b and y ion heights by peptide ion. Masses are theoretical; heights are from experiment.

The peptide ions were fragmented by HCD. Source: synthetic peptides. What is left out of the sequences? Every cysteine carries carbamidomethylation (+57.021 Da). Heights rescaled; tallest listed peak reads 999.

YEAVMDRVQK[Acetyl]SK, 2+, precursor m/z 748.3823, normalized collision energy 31
147.11/160 y1+
234.14/420 y2+
293.11/859 b2+
364.15/819 b3+
394.24/70 y6++
404.25/300 y3+
463.22/140 b4+
517.28/80 y8++
532.31/110 y4+
566.81/340 y9++
602.33/999 y10++
631.38/70 y5+
631.81/60 b10++
666.85/410 y11++
787.48/310 y6+
865.39/140 b7+
902.51/320 y7+
964.46/160 b8+
1033.55/839 y8+
1092.51/380 b9+
1132.61/400 y9+
1203.65/819 y10+
1262.62/340 b10+
1332.69/100 y11+
1349.65/190 b11+

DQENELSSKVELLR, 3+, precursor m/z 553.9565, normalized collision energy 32
175.12/160 y1+
244.09/699 b2+
288.20/80 y2+
373.14/220 b3+
379.25/80 y6++
401.29/230 y3+
422.77/150 y7++
466.28/509 y8++
522.82/470 y9++
530.33/470 y4+
587.35/250 y10++
616.22/40 b5+
629.40/579 y5+
644.37/659 y11++
708.89/999 y12++
757.49/130 y6+
844.53/260 y7+
931.56/539 y8+
1044.64/180 y9+
1173.68/40 y10+

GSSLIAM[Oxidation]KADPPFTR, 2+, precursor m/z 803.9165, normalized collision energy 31
175.12/40 y1+
232.09/20 b3+
345.18/80 b4+
458.26/20 b5+
520.29/20 y4+
529.30/20 b6+
575.29/20 y10++
617.34/999 y5+
631.83/20 y11++
676.33/10 b7+
732.37/80 y6+
803.40/30 y7+
804.43/290 b8+
875.47/10 b9+
931.50/30 y8+
990.49/140 b10+
1078.54/20 y9+
1149.57/50 y10+

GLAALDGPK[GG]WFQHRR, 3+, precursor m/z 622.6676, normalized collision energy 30
171.11/260 b2+
175.12/50 y1+
242.15/240 b3+
313.19/100 b4+
426.27/10 b5+
465.25/10 y6++
634.84/80 y8++
635.83/10 b11++
663.35/999 y9++
720.87/619 y10++
768.39/30 b13++
777.41/529 y11++
812.93/509 y12++
848.44/709 y13++

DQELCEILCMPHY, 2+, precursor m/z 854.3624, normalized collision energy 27
182.08/20 y1+
244.09/659 b2+
319.14/430 y2+
373.14/999 b3+
416.19/799 y3+
486.22/340 b4+
547.23/320 y4+
611.76/60 y9++
646.25/130 b5+
668.30/30 y10++
707.26/639 y5+
775.29/210 b6+
820.35/859 y6+
888.38/220 b7+
933.43/380 y7+
1001.46/100 b8+
1062.47/360 y8+
1161.49/40 b9+
1222.51/679 y9+
1335.59/210 y10+
1464.63/80 y11+

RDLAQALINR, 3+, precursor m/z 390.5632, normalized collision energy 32
175.12/769 y1+
272.14/569 b2+
289.16/330 y2+
385.22/619 b3+
402.25/999 y3+
456.26/699 b4+
515.33/529 y4+
584.32/490 b5+
586.37/470 y5+
655.35/320 b6+
714.43/50 y6+

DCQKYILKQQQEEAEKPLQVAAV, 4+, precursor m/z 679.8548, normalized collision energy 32
118.09/919 y1+
189.12/999 y2+
260.16/80 y3+
276.06/220 b2+
348.14/20 b5++
359.23/20 y4+
404.12/150 b3+
404.69/20 b6++
478.58/40 b11+++
521.59/50 b12+++
525.28/20 b8++
532.22/80 b4+
589.31/70 b9++
599.32/20 y16+++
653.33/130 b10++
674.00/40 b16+++
695.28/200 b5+
706.35/40 b17+++
717.36/150 b11++
744.04/300 b18+++
770.40/40 y14++
781.89/120 b12++
786.73/250 b19+++
808.37/260 b6+
819.75/190 b20+++
834.43/120 y15++
843.43/130 b21+++
846.41/170 b13++
881.93/110 b14++
921.45/220 b7+
946.45/380 b15++
1010.49/130 b16++
1049.54/40 b8+
1115.56/60 b18++
1177.60/30 b9+
1179.59/40 b19++

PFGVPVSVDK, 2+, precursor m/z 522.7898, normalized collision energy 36
147.11/100 y1+
245.13/270 b2+
262.14/190 y2+
302.15/549 b3+
322.68/20 y6++
361.21/100 y3+
401.22/120 b4+
448.24/330 y4+
547.31/40 y5+
597.34/10 b6+
644.36/999 y6+
684.37/10 b7+
743.43/40 y7+
800.45/270 y8+
947.52/230 y9+

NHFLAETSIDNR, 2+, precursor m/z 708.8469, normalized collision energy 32
175.12/50 y1+
252.11/999 b2+
289.16/529 y2+
399.18/500 b3+
404.19/40 y3+
512.26/110 b4+
517.27/20 y4+
583.30/60 b5+
604.30/70 y5+
651.83/100 y11++
705.35/190 y6+
712.34/30 b6+
834.40/200 y7+
905.43/509 y8+
1018.52/599 y9+
1128.53/20 b10+
1165.58/619 y10+

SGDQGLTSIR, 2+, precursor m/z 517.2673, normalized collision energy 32
145.06/160 b2+
175.12/110 y1+
260.09/240 b3+
288.20/80 y2+
375.24/230 y3+
387.73/20 y7++
388.15/50 b4+
445.17/30 b5+
476.28/589 y4+
558.25/20 b6+
589.37/210 y5+
646.39/999 y6+
774.45/180 y7+
889.47/70 y8+
946.50/20 y9+